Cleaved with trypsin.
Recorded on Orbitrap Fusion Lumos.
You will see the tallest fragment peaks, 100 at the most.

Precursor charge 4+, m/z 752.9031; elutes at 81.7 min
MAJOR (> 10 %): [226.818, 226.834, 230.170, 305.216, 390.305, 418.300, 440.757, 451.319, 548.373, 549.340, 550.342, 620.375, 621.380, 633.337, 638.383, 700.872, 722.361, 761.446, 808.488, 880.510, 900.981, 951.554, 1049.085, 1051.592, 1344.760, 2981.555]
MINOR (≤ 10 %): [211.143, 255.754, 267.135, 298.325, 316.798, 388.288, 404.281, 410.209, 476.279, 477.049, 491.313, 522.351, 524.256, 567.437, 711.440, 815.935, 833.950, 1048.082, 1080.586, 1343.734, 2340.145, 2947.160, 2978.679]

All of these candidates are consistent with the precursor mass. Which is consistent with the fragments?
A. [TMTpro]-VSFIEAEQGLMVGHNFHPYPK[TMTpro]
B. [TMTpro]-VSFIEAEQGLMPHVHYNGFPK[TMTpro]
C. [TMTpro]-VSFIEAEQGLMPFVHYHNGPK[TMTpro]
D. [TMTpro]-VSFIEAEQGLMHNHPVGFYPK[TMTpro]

Answer: A
Match counts for b and y ions: 14 for A, 10 for B, 10 for C and 11 for D.

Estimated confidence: very high
Annotation: 305.216 cleaved tag, 404.281 b1, 451.319 y1, 491.313 b2, 548.373 y2, 620.375 b3-H2O, 638.383 b3, 700.872 y9^2, 711.440 y3, 808.488 y4, 815.935 y11^2, 880.510 b5, 900.981 y13^2, 951.554 b6, 1080.586 b7, 1343.734 y8